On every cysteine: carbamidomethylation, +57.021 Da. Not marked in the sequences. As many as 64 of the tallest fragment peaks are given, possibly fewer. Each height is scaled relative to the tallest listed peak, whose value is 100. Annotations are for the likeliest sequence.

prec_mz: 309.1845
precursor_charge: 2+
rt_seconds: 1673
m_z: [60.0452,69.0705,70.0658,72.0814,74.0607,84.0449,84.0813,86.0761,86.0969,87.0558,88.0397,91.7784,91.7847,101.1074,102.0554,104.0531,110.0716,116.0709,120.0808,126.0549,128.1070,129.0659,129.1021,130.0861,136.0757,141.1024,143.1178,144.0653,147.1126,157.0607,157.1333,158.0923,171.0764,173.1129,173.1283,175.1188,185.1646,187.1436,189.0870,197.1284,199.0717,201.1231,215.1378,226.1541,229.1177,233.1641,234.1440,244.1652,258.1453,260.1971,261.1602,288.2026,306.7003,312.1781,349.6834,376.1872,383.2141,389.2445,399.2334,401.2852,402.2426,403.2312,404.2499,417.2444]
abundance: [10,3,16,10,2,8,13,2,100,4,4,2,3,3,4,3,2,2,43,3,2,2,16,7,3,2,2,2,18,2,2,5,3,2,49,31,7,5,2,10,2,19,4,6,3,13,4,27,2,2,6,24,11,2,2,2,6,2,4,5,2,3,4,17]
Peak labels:
- 147.1126: y1 +K
- 417.2444: y5
- 201.1231: b2 +SI
- 258.1453: b3 +G
- 129.1021: y1-18
- 130.0861: y1-17
- 60.0452: a1
- 173.1283: a2
- 84.0813: imm K-17
- 86.0969: imm L/I
- 101.1074: imm K
Proposed sequence: SIGAAAK [weak]

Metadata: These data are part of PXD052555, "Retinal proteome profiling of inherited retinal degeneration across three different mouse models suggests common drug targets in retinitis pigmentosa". Sample: Mus musculus. The sample: material: retina; genotype: wild type; health: healthy; time: postnatal day 38; setting: dark rearing to postnatal day 28, then cyclic light rearing for 9 days; sex: male. Protein digestion was performed with trypsin. Tandem mass spectra were obtained on Q Exactive by means of HCD fragmentation.